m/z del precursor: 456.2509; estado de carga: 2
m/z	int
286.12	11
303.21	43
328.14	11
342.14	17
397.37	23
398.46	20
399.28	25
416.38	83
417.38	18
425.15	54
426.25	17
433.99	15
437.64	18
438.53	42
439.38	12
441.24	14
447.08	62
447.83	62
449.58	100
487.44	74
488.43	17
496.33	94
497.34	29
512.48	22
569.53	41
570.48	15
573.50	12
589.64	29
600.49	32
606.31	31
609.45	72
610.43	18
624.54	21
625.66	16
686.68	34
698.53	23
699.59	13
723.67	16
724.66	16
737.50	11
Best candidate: [-17.0265]-QAELALQR (confidence 99%)
Mods: cyclisation to pyroglutamate on the N-terminus; Formula: C39H66N12O13; Calculated monoisotopic mass: 910.4872 Da; Precursor error: +0.0 ppm; Intensity explained: 51%; Bonds covered: 5 of 7; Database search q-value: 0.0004; Measured neutral mass: 910.487 Da; Order taken from the database: Q1-E3
What each peak is: 303.21: y(2), 399.28: y(3)-17, 416.38: y(3), 417.38: y(3) iso1, 425.15: b(4), 426.25: b(4) iso1, 447.08: p-18^2, 487.44: y(4), 488.43: y(4) iso1, 496.33: b(5), 497.34: b(5) iso1, 600.49: y(5), 609.45: b(6), 610.43: b(6) iso1, 737.50: b(7)

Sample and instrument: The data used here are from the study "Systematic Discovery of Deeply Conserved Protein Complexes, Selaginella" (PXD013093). Taxonomy: Selaginella moellendorffii. Conditions of this sample: run type: fraction series; material: green tissue; extract: native protein extract, size exclusion chromatography; fraction: SEC fraction 12. Proteins were digested with trypsin. MS/MS acquired on Orbitrap Fusion Lumos. Fragment tolerance: 0.5 m/z.